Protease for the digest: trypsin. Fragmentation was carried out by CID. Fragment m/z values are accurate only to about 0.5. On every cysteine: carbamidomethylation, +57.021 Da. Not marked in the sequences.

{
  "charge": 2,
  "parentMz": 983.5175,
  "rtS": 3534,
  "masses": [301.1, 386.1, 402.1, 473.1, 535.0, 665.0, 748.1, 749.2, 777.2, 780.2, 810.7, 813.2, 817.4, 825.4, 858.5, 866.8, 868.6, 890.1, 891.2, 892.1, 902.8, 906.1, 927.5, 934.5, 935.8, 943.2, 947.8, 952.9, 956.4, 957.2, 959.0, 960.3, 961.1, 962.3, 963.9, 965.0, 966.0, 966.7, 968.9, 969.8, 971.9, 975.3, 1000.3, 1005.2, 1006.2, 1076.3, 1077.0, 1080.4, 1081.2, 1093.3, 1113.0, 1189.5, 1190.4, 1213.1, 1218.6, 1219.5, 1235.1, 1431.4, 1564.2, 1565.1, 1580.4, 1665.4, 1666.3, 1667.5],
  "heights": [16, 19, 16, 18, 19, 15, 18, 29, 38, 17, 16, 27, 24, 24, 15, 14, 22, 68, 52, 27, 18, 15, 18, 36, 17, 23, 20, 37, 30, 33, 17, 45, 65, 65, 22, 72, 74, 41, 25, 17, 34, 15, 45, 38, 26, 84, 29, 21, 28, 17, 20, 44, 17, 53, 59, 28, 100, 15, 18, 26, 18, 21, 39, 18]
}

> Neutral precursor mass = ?
1965.020 Da. Working: subtract the proton mass 1.00728 from the m/z, then multiply by 2.

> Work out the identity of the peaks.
{"301.1": "y3", "402.1": "y4 or b4-H2O", "473.1": "y5", "535.0": "b5", "749.2": "y7", "777.2": "b7", "890.1": "b8", "943.2": "b9-H2O", "961.1": "b9", "1005.2": "y10", "1006.2": "y10+i", "1076.3": "y11", "1189.5": "y12", "1190.4": "y12+i", "1431.4": "y14", "1665.4": "b16"}

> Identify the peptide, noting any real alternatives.
1. GKYADELIANAAYIATPGK (confidence 0.99)

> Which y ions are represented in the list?
y3, y5, y7, y10, y11, y12 and y14.

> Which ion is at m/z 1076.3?
m/z 1076.3 is assigned as y11, that is, the last 11 residues (ANAAYIATPGK), charge 1+.

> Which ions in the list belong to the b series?
b5, b7, b8, b9 and b16.

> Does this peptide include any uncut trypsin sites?
1 left uncut: after K2.